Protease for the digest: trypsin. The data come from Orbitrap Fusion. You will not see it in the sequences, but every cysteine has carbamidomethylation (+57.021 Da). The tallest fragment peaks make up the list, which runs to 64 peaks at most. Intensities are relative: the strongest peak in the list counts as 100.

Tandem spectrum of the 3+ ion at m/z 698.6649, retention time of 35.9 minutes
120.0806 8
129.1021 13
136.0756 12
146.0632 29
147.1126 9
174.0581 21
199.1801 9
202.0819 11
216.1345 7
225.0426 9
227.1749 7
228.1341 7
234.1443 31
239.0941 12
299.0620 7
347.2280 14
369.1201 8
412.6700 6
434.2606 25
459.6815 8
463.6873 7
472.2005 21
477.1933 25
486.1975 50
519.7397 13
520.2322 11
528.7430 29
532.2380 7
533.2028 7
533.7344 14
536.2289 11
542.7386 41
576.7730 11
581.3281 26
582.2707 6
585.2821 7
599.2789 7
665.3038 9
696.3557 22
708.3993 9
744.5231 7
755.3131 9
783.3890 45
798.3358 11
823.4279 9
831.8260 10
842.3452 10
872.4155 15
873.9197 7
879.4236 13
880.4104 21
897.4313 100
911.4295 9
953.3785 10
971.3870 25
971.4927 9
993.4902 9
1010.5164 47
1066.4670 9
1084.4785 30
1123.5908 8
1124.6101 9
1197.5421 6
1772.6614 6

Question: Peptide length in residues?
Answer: Number of residues: 18.

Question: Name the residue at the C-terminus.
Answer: K, lysine.

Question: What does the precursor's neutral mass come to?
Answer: Neutral mass: 2092.973 Da; formula: (m/z − 1.00728) × 3.

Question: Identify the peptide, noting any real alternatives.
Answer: [+42.0106]-MDKHNSSELLNSDFSLSK, near certain

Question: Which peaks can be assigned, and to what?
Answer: 897.4313 -> y8; 486.1975 -> b8(2+); 1010.5164 -> y9; 783.3890 -> y7; 542.7386 -> b9(2+); 234.1443 -> y2; 1084.4785 -> b9; 146.0632 -> a1; 581.3281 -> y5; 477.1933 -> b8-18(2+); 434.2606 -> y4; 971.3870 -> b8; 696.3557 -> y6; 880.4104 -> y8-17; 174.0581 -> b1; 533.7344 -> b9-18(2+); 347.2280 -> y3; 879.4236 -> y8-18; 129.1021 -> y1-18; 536.2289 -> b4-18; 202.0819 -> NS internal; 842.3452 -> b7; 953.3785 -> b8-18; 147.1126 -> y1; 993.4902 -> y9-17; 199.1801 -> LL-28 internal; 755.3131 -> b6; 1066.4670 -> b9-18; 1123.5908 -> y10; 120.0806 -> immonium F; 227.1749 -> LL internal; 599.2789 -> b10(2+); 216.1345 -> y2-18; 228.1341 -> LN internal; 412.6700 -> b7-18(2+)

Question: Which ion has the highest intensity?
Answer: m/z 897.4313 is assigned as y8, that is, the last 8 residues (NSDFSLSK), charge 1+.

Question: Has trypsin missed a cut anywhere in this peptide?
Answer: 1, namely after K3.

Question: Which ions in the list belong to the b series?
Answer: b1, b6, b7, b8, b9 and b10.